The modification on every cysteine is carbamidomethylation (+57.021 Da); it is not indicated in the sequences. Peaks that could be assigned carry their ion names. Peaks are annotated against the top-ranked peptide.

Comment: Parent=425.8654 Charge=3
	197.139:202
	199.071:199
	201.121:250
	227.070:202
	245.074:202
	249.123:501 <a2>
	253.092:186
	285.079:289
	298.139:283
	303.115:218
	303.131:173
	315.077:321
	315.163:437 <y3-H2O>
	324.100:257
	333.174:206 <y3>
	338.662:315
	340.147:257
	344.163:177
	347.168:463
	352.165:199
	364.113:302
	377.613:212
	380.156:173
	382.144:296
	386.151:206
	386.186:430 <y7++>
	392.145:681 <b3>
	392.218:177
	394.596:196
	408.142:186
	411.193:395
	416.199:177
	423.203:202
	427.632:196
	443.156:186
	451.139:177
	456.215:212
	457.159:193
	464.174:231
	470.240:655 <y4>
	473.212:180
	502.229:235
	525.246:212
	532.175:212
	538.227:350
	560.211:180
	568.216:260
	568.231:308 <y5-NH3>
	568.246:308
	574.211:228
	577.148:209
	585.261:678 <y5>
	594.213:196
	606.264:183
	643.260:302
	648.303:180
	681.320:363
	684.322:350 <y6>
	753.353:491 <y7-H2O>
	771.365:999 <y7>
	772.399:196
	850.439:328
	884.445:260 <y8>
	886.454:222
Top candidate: FEDLSVDHEGK 99%
Mods: none; Error: -2.8 ppm; Bond coverage: 6 of 10; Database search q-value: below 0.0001; Protein match: DNA recombination protein RmuC homolog (CCNA_00272, A0A0H3C465); Organism: Caulobacter vibrioides

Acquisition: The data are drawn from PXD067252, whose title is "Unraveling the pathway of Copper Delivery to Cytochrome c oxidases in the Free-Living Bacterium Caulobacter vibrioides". Material from Caulobacter vibrioides NA1000 was analysed. Sample details: strain: NA1000; material: whole cells. Peptides were produced with trypsin as the protease. Note that the instrument was timsTOF Pro.